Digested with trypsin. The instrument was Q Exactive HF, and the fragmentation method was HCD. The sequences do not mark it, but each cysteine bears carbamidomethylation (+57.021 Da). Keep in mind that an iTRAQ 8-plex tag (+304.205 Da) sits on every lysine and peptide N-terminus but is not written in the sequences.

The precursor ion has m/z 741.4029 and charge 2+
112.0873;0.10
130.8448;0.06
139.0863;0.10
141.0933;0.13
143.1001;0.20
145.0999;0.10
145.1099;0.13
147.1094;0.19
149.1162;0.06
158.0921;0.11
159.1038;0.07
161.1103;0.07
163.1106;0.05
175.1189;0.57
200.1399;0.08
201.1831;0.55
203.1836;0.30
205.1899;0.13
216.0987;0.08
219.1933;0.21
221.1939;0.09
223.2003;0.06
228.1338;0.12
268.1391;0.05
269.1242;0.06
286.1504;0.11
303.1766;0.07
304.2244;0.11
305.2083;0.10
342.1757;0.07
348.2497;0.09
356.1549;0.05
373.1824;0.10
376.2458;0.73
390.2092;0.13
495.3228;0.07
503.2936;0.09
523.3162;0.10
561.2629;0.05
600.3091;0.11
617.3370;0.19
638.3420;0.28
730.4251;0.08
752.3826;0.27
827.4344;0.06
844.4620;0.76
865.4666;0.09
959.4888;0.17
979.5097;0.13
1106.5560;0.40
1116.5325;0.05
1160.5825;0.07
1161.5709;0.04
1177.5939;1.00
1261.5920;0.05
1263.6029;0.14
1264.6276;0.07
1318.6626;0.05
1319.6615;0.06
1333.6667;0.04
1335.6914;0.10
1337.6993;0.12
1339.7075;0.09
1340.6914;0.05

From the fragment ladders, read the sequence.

Precursor record: m/z 741.4029 | charge 2+ | neutral mass 1480.791 Da.

Here is the y series, read from the C-terminus and starting from water plus a proton (19.018):
y1 175.1189: +156.1011 = R
y2 303.1766: +128.0577 = Q
y3 390.2092: +87.0326 = S
y4 503.2936: +113.0844 = L/I
y5 617.3370: +114.0434 = N
y6 730.4251: +113.0881 = L/I
y7 844.4620: +114.0369 = N
y8 959.4888: +115.0268 = D
y9 1106.5560: +147.0672 = F
Mass difference, last y ion to MH+: 375.24 = A with the terminal +304.21

b ions, from the N-terminus, starting at a proton (1.007):
b1 376.2458: +375.2385 = A with the terminal +304.21
b2 523.3162: +147.0704 = F
b3 638.3420: +115.0258 = D
b4 752.3826: +114.0406 = N
b5 865.4666: +113.0840 = L/I
b6 979.5097: +114.0431 = N

The match is AFDNINLSQR (calculated mass 1480.794 Da). The masses do not tell L from I, so that choice is not read from the ladders.

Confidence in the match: 0.99
Annotation: 112.0873 imm. R-NH3, 158.0921 y1-NH3+, 175.1189 y1+, 200.1399 int. NI-CO, 216.0987 int. SQ, 228.1338 int. NI, 286.1504 y2-NH3+, 303.1766 y2+, 342.1757 int. NIN, 348.2497 a1+, 373.1824 y3-NH3+, 376.2458 b1+, 390.2092 y3+, 495.3228 a2+, 503.2936 y4+, 523.3162 b2+, 600.3091 y5-NH3+, 617.3370 y5+, 638.3420 b3+, 730.4251 y6+, 752.3826 b4+, 827.4344 y7-NH3+, 844.4620 y7+, 865.4666 b5+, 959.4888 y8+, 979.5097 b6+, 1106.5560 y9+